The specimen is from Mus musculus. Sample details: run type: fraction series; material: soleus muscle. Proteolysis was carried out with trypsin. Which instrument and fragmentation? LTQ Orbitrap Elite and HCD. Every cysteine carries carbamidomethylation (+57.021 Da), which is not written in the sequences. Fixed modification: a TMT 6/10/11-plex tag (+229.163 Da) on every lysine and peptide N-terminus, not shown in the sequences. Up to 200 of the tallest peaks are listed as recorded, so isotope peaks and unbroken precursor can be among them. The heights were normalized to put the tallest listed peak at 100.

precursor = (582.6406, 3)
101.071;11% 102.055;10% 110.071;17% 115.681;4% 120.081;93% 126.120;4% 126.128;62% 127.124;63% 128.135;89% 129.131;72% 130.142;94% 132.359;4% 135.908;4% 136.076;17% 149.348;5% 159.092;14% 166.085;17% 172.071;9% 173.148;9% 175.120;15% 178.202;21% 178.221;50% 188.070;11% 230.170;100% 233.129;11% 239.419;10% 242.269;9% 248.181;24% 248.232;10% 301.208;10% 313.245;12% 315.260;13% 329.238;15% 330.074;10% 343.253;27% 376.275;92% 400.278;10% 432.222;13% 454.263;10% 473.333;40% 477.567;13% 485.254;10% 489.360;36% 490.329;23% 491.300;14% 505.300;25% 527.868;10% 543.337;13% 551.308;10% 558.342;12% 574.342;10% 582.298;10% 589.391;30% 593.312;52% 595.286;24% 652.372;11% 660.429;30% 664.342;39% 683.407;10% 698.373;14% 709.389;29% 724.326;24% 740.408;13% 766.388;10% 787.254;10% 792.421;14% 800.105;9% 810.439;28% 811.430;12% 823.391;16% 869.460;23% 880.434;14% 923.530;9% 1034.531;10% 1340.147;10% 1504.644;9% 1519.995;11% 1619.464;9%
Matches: {"AGFFGTIVEYGAER": 0.99}
Theoretical neutral mass: 1744.8987 Da; Error: +0.7 ppm; Intensity explained: 46%; Cleavages seen: 10 of 13; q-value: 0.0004; Organism: Mus musculus
Labelled peaks:
Imm-E 102.055
Imm-F 120.081
tag reporter 126.120
tag reporter 126.128
tag reporter 127.124
tag reporter 128.135
tag reporter 129.131
tag reporter 130.142
Imm-Y 136.076
y1 175.120
tag ion 230.170
b1 301.208
y4 432.222
b3 505.300
y5 595.286
b4 652.372
b5 709.389
y6 724.326
b6-H2O 792.421
b6 810.439
y7 823.391
b7 923.530